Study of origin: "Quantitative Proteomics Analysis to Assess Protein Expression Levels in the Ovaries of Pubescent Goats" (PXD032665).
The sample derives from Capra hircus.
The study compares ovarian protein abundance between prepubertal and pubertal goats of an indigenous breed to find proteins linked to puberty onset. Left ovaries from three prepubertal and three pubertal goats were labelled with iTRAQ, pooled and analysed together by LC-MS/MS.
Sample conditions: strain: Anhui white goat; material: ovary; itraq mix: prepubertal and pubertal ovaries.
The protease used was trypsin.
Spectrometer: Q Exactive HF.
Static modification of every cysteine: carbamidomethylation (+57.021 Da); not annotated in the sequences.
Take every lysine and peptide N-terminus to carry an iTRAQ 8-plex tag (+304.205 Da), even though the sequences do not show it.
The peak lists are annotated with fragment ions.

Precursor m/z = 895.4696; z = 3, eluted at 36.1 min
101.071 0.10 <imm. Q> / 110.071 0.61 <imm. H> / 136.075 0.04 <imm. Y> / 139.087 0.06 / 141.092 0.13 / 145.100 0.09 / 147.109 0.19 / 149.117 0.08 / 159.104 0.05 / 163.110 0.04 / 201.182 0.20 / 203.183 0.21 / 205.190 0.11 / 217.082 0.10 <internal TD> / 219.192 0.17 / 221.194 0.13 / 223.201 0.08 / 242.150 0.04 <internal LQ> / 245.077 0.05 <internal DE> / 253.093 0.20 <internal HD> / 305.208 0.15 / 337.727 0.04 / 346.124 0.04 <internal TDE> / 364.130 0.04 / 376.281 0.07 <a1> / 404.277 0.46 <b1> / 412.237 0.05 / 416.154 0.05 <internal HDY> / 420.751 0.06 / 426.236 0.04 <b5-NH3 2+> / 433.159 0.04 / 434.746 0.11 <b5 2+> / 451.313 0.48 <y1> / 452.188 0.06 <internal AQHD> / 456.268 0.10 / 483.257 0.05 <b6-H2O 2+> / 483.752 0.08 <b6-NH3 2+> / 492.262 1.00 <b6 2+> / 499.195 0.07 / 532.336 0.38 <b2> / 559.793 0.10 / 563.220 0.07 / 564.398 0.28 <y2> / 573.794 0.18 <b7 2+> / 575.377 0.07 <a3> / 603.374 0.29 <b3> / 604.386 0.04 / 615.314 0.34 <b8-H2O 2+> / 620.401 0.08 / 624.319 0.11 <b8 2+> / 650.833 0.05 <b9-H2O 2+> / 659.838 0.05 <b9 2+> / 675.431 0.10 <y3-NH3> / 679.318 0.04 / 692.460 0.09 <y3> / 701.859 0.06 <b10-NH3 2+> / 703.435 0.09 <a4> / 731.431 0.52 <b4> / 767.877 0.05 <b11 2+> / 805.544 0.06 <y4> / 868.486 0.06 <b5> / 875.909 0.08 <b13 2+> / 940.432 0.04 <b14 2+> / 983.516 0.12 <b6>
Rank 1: VQAQHDYTATDTDELQLK 0.99
Molecular formula: C102[13C]14H186N30[15N]2O40; Precursor error: -1.7 ppm; Explained intensity: 73%; Observed mass: 2683.387 Da; Order not fixed by the main ion series: T10-D11, T12-D13